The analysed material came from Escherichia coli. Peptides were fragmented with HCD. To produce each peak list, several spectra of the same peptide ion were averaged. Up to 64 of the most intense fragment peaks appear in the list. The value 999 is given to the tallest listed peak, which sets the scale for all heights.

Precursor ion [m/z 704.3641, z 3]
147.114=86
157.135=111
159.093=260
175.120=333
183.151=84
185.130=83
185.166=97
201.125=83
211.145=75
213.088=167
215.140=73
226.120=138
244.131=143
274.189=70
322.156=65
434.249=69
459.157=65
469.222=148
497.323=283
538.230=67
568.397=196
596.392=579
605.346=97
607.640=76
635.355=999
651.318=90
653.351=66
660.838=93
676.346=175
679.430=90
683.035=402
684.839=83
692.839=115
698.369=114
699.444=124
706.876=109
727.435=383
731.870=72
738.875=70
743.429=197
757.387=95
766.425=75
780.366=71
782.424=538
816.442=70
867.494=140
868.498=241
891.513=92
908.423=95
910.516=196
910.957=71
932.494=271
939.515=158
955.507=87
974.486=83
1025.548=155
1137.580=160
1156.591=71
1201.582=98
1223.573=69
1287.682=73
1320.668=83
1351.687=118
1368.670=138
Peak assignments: y1 = 175.120 | y2 = 274.189 | y5 = 635.355 | y6 = 782.424 | y7 = 910.516 | y8 = 1025.548 | y9 = 1156.591 | y11 = 1368.670 | y11 2+ = 684.839 | b5 = 497.323 | b6 = 596.392 | b7 = 743.429 | b9 = 955.507 | b11 = 1201.582 | b13 2+ = 738.875 | b7-CH4SO = 679.430 | b9-CH4SO = 891.513 | b11-CH4SO = 1137.580 | a6 = 568.397 | precursor-CH4SO 3+ = 683.035 | precursor-H2O 3+ = 698.369 | int LA-CO = 157.135 | int LA = 185.130 | int TV = 201.125 | int PD = 213.088 | int DK = 244.131 | int PDMD = 459.157
Putative IDs:
1. RGVLAVM[Oxidation]PDMDKFPYTVR: very likely
2. RGVLAVMPDM[Oxidation]DKFPYTVR: long shot
Localization is not certain.
PTMs: oxidation on M7
Chemical formula: C94H151N25O26S2
Calculated monoisotopic mass: 2110.0704 Da
Explained intensity: 57%
Source protein: Polyribonucleotide nucleotidyltransferase (pnp, P05055)
Protein positions: 409-426
Taxon: Escherichia coli
Residues whose order the peaks leave open: R1-A5, P8-D9, P14-T16